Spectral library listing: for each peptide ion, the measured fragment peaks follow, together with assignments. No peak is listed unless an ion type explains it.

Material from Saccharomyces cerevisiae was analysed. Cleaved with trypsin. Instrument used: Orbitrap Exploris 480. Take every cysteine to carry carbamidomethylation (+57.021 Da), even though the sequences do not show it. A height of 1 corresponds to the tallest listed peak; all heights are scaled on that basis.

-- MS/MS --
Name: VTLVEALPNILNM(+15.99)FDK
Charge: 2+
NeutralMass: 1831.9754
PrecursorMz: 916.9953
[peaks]
183.11 <0.14> "b2-H2O"
201.13 <0.12> "b2"
213.16 <0.08> "int. LV"
229.12 <0.06> "int. VE"
296.20 <0.38> "b3-H2O"
300.16 <0.07> "int. VEA"
314.21 <0.14> "b3"
413.24 <0.07> "int. LVEA"
443.25 <0.07> "int. TLVE"
542.32 <0.07> "b5"
595.35 <0.10> "b6-H2O"
613.36 <0.11> "b6"
670.29 <0.15> "y5"
783.38 <0.09> "y6"
1043.55 <0.59> "y9-CH4SO"
1090.53 <0.06> "y9-NH3"
1107.55 <1.00> "y9"
1220.65 <0.13> "y10"
1227.69 <0.10> "y11-CH4SO"
1291.69 <0.12> "y11"
1356.72 <0.11> "y12-CH4SO"
1420.72 <0.13> "y12"
1455.80 <0.05> "y13-CH4SO"
How sure: 99%

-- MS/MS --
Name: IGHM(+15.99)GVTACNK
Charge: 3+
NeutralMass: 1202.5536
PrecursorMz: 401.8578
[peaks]
110.07 <0.28> "immonium H"
129.10 <1.00> "y1-H2O"
133.04 <0.28> "immonium C(cam)"
308.17 <0.17> "b3"
342.12 <0.17> "int. GHM(+15.99)"
404.16 <0.19> "y3-NH3"
421.19 <0.64> "y3"
492.22 <0.72> "y4"
513.74 <0.19> "y10-CH4SO++"
545.74 <0.20> "y10++"
593.27 <1.00> "y5"
749.36 <0.28> "y7"
832.40 <0.23> "y8-CH4SO"
How sure: 99%

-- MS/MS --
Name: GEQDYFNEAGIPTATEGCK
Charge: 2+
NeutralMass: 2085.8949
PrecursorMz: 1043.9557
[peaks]
101.07 <0.06> "immonium Q"
120.08 <0.05> "immonium F"
187.07 <0.04> "b2"
244.09 <0.11> "int. QD"
279.10 <0.03> "int. DY"
315.13 <0.04> "b3"
364.17 <0.11> "y3"
407.16 <0.05> "int. QDY"
430.16 <0.10> "b4"
493.21 <0.07> "y4"
500.23 <0.04> "int. PTATE"
565.22 <0.04> "a5"
593.22 <0.08> "b5"
594.25 <0.10> "y5"
665.29 <0.11> "y6"
740.29 <0.03> "b6"
766.33 <0.04> "y7"
845.38 <0.09> "y8-H2O"
863.39 <1.00> "y8"
966.34 <0.03> "b8-NH3"
976.49 <0.03> "y9"
1033.50 <0.22> "y10"
1104.53 <0.16> "y11"
1215.57 <0.03> "y12-H2O"
1233.58 <0.08> "y12"
1347.64 <0.11> "y13"
1494.69 <0.04> "y14"
How sure: 99%

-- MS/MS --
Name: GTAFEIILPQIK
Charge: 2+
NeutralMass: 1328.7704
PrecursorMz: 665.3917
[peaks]
120.08 <0.31> "immonium F"
129.10 <0.05> "y1-H2O"
141.07 <0.08> "b2-H2O"
147.11 <0.07> "y1"
191.12 <0.09> "int. AF-CO"
212.10 <0.32> "b3-H2O"
219.11 <0.09> "int. AF"
226.12 <0.17> "int. PQ"
227.18 <0.05> "int. II"
230.11 <0.08> "b3"
243.14 <0.04> "int. EI"
249.12 <0.05> "int. FE-CO"
260.20 <0.07> "y2"
277.12 <0.13> "int. FE"
339.20 <0.16> "int. LPQ"
348.16 <0.07> "int. AFE"
452.29 <0.07> "int. ILPQ"
485.31 <1.00> "y4"
488.22 <0.05> "b5-H2O"
506.23 <0.06> "b5"
598.39 <0.37> "y5"
601.30 <0.06> "b6-H2O"
711.48 <0.31> "y6"
824.56 <0.31> "y7"
953.59 <0.26> "y8"
1100.67 <0.08> "y9"
How sure: 99%